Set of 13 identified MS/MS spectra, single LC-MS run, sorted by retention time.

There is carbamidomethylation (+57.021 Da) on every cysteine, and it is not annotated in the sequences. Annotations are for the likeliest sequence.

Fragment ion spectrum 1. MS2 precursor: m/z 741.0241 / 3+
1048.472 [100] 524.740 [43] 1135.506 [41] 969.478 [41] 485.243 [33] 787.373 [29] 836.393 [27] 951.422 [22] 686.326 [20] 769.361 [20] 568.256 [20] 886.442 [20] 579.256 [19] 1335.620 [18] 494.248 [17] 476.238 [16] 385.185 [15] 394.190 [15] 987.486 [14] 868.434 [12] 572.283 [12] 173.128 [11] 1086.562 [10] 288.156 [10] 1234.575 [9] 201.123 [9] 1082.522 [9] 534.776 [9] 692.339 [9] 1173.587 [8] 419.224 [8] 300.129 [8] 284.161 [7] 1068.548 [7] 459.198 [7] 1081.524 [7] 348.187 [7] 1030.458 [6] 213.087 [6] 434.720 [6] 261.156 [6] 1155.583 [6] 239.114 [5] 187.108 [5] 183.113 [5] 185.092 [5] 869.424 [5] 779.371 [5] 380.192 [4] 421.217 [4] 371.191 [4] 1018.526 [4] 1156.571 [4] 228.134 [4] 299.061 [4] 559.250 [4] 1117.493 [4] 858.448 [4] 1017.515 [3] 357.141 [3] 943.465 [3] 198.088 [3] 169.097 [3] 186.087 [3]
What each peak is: 261.156 -> y3, 348.187 -> y4, 419.224 -> y5, 579.256 -> y6, 692.339 -> y7, 779.371 -> y8, 836.393 -> y9, 951.422 -> y10, 1048.472 -> y11, 524.740 -> y11^2, 1135.506 -> y12, 568.256 -> y12^2, 1234.575 -> y13, 1335.620 -> y14, 239.114 -> b2, 459.198 -> b4, 572.283 -> b5, 686.326 -> b6, 787.373 -> b7, 394.190 -> b7^2, 886.442 -> b8, 987.486 -> b9, 494.248 -> b9^2, 1086.562 -> b10, 1173.587 -> b11, 187.108 -> y2-NH3, 1030.458 -> y11-H2O, 1117.493 -> y12-H2O, 559.250 -> y12-H2O^2, 769.361 -> b7-H2O, 385.185 -> b7-H2O^2, 868.434 -> b8-H2O, 434.720 -> b8-H2O^2, 969.478 -> b9-H2O, 485.243 -> b9-H2O^2, 1068.548 -> b10-H2O, 534.776 -> b10-H2O^2, 1155.583 -> b11-H2O, 1156.571 -> b11-NH3, 858.448 -> a8, 173.128 -> int. TV-CO, 183.113 -> int. TV-H2O, 185.092 -> int. SP, 201.123 -> int. TV, 213.087 -> int. PD, 228.134 -> int. LN, 284.161 -> int. VSP, 288.156 -> int. TVS, 357.141 -> int. SPDG
Proposed sequence: HTGYLNTVTVSPDGSLCASGGK, very high, 99%

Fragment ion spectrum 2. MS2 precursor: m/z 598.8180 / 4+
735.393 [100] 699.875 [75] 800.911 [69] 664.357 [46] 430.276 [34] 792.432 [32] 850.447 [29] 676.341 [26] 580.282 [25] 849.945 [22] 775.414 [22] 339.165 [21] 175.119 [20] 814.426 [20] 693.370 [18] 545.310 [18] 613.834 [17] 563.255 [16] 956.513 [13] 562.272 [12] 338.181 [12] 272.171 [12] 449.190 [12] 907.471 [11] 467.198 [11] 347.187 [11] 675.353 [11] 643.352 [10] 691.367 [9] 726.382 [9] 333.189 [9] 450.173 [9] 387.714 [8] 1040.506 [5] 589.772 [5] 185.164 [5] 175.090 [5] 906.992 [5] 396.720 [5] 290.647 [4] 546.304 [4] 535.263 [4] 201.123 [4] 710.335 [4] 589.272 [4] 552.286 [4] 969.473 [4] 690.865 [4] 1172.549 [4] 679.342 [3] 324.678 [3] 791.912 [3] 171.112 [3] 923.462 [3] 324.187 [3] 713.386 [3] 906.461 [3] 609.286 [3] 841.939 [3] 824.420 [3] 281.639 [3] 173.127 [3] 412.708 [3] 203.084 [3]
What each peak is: 175.119 -> y1, 430.276 -> y4, 956.513 -> y9, 613.834 -> y11^2, 664.357 -> y12^2, 699.875 -> y13^2, 735.393 -> y14^2, 800.911 -> y15^2, 850.447 -> y16^2, 906.992 -> y17^2, 467.198 -> b4, 580.282 -> b5, 290.647 -> b5^2, 693.370 -> b6, 347.187 -> b6^2, 792.432 -> b7, 396.720 -> b7^2, 824.420 -> b15^2, 690.865 -> y13-H2O^2, 691.367 -> y13-NH3^2, 726.382 -> y14-H2O^2, 791.912 -> y15-H2O^2, 841.939 -> y16-NH3^2, 449.190 -> b4-H2O, 450.173 -> b4-NH3, 562.272 -> b5-H2O, 563.255 -> b5-NH3, 281.639 -> b5-H2O^2, 675.353 -> b6-H2O, 676.341 -> b6-NH3, 338.181 -> b6-H2O^2, 775.414 -> b7-NH3, 387.714 -> b7-H2O^2, 552.286 -> a5, 173.127 -> int. SI-CO, 175.090 -> int. MA-CO, 201.123 -> int. SI, 203.084 -> int. MA
Proposed sequence: QNSHIIVMAATNRPNSIDAALR, very high, 99%

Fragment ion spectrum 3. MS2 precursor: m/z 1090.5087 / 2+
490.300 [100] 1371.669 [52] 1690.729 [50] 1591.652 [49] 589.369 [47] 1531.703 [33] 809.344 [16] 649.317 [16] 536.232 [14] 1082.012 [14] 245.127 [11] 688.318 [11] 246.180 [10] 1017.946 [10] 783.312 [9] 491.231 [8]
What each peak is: 246.180 -> y2, 490.300 -> y4, 589.369 -> y5, 1371.669 -> y12, 1531.703 -> y13, 536.232 -> b4, 649.317 -> b5, 809.344 -> b6, 1591.652 -> b13, 1690.729 -> b14, 1017.946 -> y17-NH3^2, 1082.012 -> prec-NH3^2, 245.127 -> int. PF
Proposed sequence: KYEDICPSTHNMDVPFVK, high, 90%

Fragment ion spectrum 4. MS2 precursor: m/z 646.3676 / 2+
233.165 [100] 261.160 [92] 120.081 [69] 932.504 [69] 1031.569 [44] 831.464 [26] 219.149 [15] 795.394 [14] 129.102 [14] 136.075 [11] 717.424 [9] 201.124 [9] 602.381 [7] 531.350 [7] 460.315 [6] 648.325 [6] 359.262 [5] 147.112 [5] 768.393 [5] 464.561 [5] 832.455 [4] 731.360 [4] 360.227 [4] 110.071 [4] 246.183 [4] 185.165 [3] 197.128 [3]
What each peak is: 147.112 -> y1, 246.183 -> y2, 359.262 -> y3, 460.315 -> y4, 531.350 -> y5, 602.381 -> y6, 717.424 -> y7, 831.464 -> y8, 932.504 -> y9, 1031.569 -> y10, 261.160 -> b2, 360.227 -> b3, 129.102 -> y1-H2O, 233.165 -> a2, 201.124 -> int. VT, 120.081 -> imm(F)
Proposed sequence: LFVTNDAATIVK, very high, 99%

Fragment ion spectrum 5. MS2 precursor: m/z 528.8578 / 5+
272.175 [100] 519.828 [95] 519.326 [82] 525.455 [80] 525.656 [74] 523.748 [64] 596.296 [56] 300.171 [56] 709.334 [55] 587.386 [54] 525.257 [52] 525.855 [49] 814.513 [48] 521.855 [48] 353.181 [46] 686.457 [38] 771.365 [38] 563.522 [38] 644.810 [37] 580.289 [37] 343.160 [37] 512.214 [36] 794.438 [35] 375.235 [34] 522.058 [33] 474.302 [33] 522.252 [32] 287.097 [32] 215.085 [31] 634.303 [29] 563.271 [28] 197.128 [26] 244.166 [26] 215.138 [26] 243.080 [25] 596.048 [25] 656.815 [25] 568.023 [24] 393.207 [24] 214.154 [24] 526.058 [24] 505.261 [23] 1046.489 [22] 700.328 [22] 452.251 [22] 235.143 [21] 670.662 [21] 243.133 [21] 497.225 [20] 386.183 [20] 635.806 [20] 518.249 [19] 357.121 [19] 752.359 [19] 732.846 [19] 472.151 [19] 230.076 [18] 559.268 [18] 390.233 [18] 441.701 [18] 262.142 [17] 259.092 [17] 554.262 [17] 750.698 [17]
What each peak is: 262.142 -> y2, 390.233 -> y3, 505.261 -> y4, 634.303 -> y5, 771.365 -> y6, 386.183 -> y6^2, 1046.489 -> y8, 523.748 -> y8^2, 580.289 -> y9^2, 644.810 -> y10^2, 709.334 -> y11^2, 670.662 -> y16^3, 441.701 -> y7-NH3^2, 635.806 -> y10-H2O^2, 700.328 -> y11-H2O^2, 243.080 -> b2-NH3, 497.225 -> b8-H2O^2, 554.262 -> b9-NH3^2, 732.846 -> b12-NH3^2, 525.257 -> prec-H2O^5, 525.455 -> prec-NH3^5, 525.656 -> prec-NH3^5 isotope, 525.855 -> prec-NH3^5 2nd isotope, 526.058 -> prec-NH3^5 3rd isotope
Proposed sequence: QMLEEHDKLVEEIFQHEDKDK, very high, 99%

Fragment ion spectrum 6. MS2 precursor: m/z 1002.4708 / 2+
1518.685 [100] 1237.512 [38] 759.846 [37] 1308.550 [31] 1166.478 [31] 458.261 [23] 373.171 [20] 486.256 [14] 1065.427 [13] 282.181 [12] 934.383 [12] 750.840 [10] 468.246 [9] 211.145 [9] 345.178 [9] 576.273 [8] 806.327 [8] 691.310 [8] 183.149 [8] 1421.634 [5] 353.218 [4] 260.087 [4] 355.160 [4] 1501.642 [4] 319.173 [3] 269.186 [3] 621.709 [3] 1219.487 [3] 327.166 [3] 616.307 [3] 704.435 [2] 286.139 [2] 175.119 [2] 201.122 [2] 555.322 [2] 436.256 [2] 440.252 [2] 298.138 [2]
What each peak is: 175.119 -> y1, 319.173 -> y3, 576.273 -> y5, 806.327 -> y7, 934.383 -> y8, 1065.427 -> y9, 1166.478 -> y10, 1237.512 -> y11, 1308.550 -> y12, 1421.634 -> y13, 1518.685 -> y14, 759.846 -> y14^2, 201.122 -> b2, 373.171 -> b4, 486.256 -> b5, 750.840 -> y14-H2O^2, 298.138 -> b3-H2O, 355.160 -> b4-H2O, 468.246 -> b5-H2O, 345.178 -> a4, 458.261 -> a5, 183.149 -> int. LP-CO, 211.145 -> int. LP, 260.087 -> int. SDG, 282.181 -> int. PLA, 286.139 -> int. DGL, 353.218 -> int. PLAA
Proposed sequence: LSDGLPLAATMQDDEQSGR, very high, 99%

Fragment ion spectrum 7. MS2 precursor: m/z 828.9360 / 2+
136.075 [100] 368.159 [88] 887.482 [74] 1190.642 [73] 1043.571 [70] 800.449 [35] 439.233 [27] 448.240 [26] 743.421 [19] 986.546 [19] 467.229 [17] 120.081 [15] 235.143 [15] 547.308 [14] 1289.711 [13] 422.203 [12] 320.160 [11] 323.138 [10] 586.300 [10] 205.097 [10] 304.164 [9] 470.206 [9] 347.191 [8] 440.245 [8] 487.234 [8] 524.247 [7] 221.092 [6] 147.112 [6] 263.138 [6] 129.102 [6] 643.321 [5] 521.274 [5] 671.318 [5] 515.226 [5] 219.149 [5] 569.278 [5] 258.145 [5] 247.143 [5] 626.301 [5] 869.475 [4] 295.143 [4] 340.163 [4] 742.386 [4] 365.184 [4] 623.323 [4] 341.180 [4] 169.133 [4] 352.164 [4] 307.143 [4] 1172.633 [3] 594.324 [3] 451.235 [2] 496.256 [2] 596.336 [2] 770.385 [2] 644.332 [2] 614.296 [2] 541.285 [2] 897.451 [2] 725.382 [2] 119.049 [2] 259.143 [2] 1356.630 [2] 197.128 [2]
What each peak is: 147.112 -> y1, 347.191 -> y3, 448.240 -> y4, 547.308 -> y5, 800.449 -> y8, 887.482 -> y9, 986.546 -> y10, 1043.571 -> y11, 1190.642 -> y12, 1289.711 -> y13, 205.097 -> b2, 368.159 -> b3, 467.229 -> b4, 614.296 -> b5, 671.318 -> b6, 770.385 -> b7, 129.102 -> y1-H2O, 258.145 -> y2-H2O, 869.475 -> y9-H2O, 1172.633 -> y12-H2O, 340.163 -> a3, 439.233 -> a4, 586.300 -> a5, 643.321 -> a6, 742.386 -> a7, 169.133 -> int. PV-CO, 197.128 -> int. PV, 219.149 -> int. VF-CO, 221.092 -> int. GY, 235.143 -> int. YV-CO, 247.143 -> int. VF, 263.138 -> int. YV, 304.164 -> int. VFG, 320.160 -> int. GYV, 341.180 -> int. VSGP, 120.081 -> imm(F), 136.075 -> imm(Y)
Proposed sequence: FGYVFGVSGPVVTAEK, very high, 99%

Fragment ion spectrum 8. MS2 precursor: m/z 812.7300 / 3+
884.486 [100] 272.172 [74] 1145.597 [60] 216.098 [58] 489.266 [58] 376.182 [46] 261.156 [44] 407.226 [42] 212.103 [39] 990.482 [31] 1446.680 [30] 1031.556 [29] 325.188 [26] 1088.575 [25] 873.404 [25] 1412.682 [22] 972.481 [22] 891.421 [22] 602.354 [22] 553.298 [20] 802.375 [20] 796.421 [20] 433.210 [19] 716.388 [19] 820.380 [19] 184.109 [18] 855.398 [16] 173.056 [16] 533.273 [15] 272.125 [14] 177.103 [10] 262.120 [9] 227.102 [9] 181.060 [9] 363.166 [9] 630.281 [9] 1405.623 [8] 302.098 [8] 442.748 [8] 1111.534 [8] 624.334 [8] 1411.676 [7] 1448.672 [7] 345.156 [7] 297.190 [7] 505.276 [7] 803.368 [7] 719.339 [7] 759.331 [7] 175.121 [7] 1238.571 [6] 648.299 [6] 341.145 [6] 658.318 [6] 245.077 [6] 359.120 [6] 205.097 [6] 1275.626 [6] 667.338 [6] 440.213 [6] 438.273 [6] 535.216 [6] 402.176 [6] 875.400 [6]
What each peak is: 261.156 -> y2, 376.182 -> y3, 489.266 -> y4, 602.354 -> y5, 716.388 -> y6, 407.226 -> y7^2, 884.486 -> y8, 442.748 -> y8^2, 1031.556 -> y9, 1088.575 -> y10, 1145.597 -> y11, 1446.680 -> y14, 216.098 -> b2, 363.166 -> b3, 533.273 -> b5, 648.299 -> b6, 719.339 -> b7, 820.380 -> b8, 891.421 -> b9, 990.482 -> b10, 1405.623 -> b15, 796.421 -> y7-NH3, 345.156 -> b3-H2O, 402.176 -> b4-H2O, 630.281 -> b6-H2O, 802.375 -> b8-H2O, 803.368 -> b8-NH3, 873.404 -> b9-H2O, 972.481 -> b10-H2O, 505.276 -> a5, 173.056 -> int. GD, 177.103 -> int. FG-CO, 184.109 -> int. PN-CO, 205.097 -> int. FG, 212.103 -> int. PN, 245.077 -> int. DE, 262.120 -> int. GGF, 272.125 -> int. VGD, 302.098 -> int. GDE, 325.188 -> int. PNI, 359.120 -> int. GDEG, 433.210 -> int. FGLD, 438.273 -> int. PNIL, 553.298 -> int. PNILD, 667.338 -> int. PNILDN
Proposed sequence: SQFGLDATAVGDEGGFAPNILDNK, very high, 99%

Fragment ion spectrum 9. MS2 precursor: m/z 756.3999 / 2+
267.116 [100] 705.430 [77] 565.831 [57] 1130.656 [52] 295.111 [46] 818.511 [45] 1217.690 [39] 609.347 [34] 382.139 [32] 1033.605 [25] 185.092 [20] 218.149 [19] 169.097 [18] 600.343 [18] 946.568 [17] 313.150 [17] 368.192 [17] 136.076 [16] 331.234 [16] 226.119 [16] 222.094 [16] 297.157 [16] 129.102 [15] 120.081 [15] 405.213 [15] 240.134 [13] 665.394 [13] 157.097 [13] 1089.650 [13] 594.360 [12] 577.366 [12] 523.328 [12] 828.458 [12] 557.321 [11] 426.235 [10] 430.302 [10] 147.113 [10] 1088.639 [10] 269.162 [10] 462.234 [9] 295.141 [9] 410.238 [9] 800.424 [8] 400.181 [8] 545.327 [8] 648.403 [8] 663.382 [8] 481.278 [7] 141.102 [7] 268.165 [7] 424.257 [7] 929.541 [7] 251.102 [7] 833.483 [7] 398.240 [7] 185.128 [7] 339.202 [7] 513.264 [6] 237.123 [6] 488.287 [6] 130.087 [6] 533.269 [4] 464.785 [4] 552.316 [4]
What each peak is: 147.113 -> y1, 218.149 -> y2, 331.234 -> y3, 430.302 -> y4, 577.366 -> y5, 648.403 -> y6, 705.430 -> y7, 818.511 -> y8, 946.568 -> y9, 1033.605 -> y10, 1130.656 -> y11, 565.831 -> y11^2, 1217.690 -> y12, 609.347 -> y12^2, 295.111 -> b2, 382.139 -> b3, 129.102 -> y1-H2O, 130.087 -> y1-NH3, 929.541 -> y9-NH3, 557.321 -> y11-NH3^2, 600.343 -> y12-H2O^2, 267.116 -> a2, 157.097 -> int. SP-CO, 185.092 -> int. SP, 185.128 -> int. LA, 251.102 -> int. YS, 295.141 -> int. PSQ-H2O, 313.150 -> int. PSQ, 400.181 -> int. SPSQ, 426.235 -> int. PSQI, 120.081 -> imm(F), 136.076 -> imm(Y)
Proposed sequence: MYSPSQIGAFVLAK, very high, 99%

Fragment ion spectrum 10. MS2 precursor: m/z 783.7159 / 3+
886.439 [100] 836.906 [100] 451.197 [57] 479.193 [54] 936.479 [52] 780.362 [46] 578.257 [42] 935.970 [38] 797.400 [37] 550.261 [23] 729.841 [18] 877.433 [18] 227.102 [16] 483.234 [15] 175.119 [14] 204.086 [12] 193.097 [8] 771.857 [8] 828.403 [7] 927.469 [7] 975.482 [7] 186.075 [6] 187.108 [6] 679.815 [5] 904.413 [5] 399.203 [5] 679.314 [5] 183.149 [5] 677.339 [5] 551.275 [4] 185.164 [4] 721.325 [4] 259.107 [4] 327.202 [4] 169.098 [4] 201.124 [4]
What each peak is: 175.119 -> y1, 797.400 -> y6, 399.203 -> y6^2, 679.314 -> y12^2, 729.841 -> y13^2, 780.362 -> y14^2, 836.906 -> y15^2, 886.439 -> y16^2, 935.970 -> y17^2, 259.107 -> b2, 479.193 -> b4, 578.257 -> b5, 721.325 -> y13-NH3^2, 771.857 -> y14-NH3^2, 828.403 -> y15-NH3^2, 877.433 -> y16-H2O^2, 927.469 -> y17-NH3^2, 975.482 -> b9-NH3, 451.197 -> a4, 550.261 -> a5, 679.815 -> y12^2 isotope, 936.479 -> y17^2 isotope
Proposed sequence: [Gln->pyro-Glu]-QFGYVVLTTSGGIMDHEEARR, high, 90%

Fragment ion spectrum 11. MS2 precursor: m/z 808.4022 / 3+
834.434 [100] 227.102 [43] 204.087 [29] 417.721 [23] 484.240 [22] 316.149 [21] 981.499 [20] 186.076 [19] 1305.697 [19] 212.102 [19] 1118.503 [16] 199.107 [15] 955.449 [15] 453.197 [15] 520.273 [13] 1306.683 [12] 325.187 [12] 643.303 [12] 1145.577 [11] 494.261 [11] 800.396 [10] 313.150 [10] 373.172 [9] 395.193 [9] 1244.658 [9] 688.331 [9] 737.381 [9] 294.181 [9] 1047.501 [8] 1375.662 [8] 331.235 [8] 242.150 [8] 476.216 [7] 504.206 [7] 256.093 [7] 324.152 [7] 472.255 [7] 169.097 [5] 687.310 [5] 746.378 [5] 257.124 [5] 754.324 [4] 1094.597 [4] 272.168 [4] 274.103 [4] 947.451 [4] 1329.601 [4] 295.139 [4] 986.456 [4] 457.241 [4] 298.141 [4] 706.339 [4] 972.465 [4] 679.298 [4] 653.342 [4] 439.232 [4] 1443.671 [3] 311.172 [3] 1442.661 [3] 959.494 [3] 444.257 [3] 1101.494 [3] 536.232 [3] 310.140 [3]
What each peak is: 331.235 -> y3, 737.381 -> y7, 834.434 -> y8, 417.721 -> y8^2, 981.499 -> y9, 1094.597 -> y10, 1305.697 -> y12, 653.342 -> y12^2, 257.124 -> b3, 457.241 -> b5, 643.303 -> b7, 955.449 -> b10, 1118.503 -> b11, 1329.601 -> b13, 439.232 -> b5-H2O, 1101.494 -> b11-NH3, 295.139 -> int. PSQ-H2O, 313.150 -> int. PSQ, 325.187 -> int. PNL, 472.255 -> int. PNLF, 476.216 -> int. PSQY, 504.206 -> int. PGYAD, 687.310 -> int. PSQYPN
Proposed sequence: AGQSLADPSQYPNLFPGYADALK, high, 90%
Probably co-isolated: DSAVVWINDIELDK, charge 2, m/z 808.91; its peaks: 274.103 -> b3, 373.172 -> b4, 1145.577 -> y9, 1244.658 -> y10

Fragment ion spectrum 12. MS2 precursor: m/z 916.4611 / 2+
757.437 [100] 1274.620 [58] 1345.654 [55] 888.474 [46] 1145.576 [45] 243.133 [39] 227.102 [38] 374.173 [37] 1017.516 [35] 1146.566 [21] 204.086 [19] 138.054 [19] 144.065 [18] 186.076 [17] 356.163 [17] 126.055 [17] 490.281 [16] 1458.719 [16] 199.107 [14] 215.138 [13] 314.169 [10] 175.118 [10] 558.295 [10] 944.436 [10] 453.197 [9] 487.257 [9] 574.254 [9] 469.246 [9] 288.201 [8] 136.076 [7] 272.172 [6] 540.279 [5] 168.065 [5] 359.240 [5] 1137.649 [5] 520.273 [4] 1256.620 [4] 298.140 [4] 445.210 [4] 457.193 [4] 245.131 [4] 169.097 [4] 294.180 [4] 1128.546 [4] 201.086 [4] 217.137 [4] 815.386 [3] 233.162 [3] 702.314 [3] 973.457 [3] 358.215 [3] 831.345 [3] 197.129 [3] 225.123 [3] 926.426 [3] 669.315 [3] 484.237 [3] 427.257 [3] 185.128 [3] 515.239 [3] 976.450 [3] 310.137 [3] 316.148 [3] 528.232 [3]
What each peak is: 175.118 -> y1, 288.201 -> y2, 359.240 -> y3, 490.281 -> y4, 757.437 -> y7, 888.474 -> y8, 1017.516 -> y9, 1145.576 -> y10, 1274.620 -> y11, 1345.654 -> y12, 243.133 -> b2, 374.173 -> b3, 487.257 -> b4, 558.295 -> b5, 815.386 -> b7, 944.436 -> b8, 1128.546 -> y10-NH3, 1256.620 -> y11-H2O, 225.123 -> b2-H2O, 356.163 -> b3-H2O, 469.246 -> b4-H2O, 540.279 -> b5-H2O, 926.426 -> b8-H2O, 215.138 -> a2, 185.128 -> int. LA, 201.086 -> int. AE, 217.137 -> int. LM-CO, 245.131 -> int. LM, 314.169 -> int. LAE, 358.215 -> int. LML, 445.210 -> int. MLAE
Proposed sequence: ELMLAEQEMPGLMALR, very high, 99%

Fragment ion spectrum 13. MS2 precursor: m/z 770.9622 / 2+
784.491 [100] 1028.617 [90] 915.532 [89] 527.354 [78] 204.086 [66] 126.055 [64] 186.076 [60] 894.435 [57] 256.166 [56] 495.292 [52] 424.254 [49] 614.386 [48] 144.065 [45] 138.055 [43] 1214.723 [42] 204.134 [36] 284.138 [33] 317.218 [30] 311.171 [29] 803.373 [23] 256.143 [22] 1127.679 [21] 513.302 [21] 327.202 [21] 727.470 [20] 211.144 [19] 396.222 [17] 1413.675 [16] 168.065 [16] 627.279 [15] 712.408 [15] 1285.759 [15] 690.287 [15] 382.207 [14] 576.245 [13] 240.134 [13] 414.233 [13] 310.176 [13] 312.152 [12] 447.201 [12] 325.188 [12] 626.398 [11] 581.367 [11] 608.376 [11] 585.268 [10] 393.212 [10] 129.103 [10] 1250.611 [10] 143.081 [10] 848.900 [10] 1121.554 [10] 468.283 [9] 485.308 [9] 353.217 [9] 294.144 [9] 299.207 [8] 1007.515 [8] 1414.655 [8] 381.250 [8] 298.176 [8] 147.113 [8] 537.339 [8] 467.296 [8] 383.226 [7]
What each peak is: 147.113 -> y1, 204.134 -> y2, 317.218 -> y3, 527.354 -> y5, 614.386 -> y6, 727.470 -> y7, 784.491 -> y8, 915.532 -> y9, 1028.617 -> y10, 1127.679 -> y11, 1214.723 -> y12, 1285.759 -> y13, 143.081 -> b2, 256.166 -> b3, 327.202 -> b4, 414.233 -> b5, 513.302 -> b6, 129.103 -> y1-H2O, 299.207 -> y3-H2O, 396.222 -> b5-H2O, 495.292 -> b6-H2O, 608.376 -> b7-H2O, 485.308 -> a6, 211.144 -> int. PI, 298.176 -> int. LSP, 381.250 -> int. PILG
Proposed sequence: AALASVIMGLSPILGK, very high, 99%

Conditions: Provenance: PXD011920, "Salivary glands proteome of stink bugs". The sample was digested using trypsin. Acquired on Q Exactive Plus.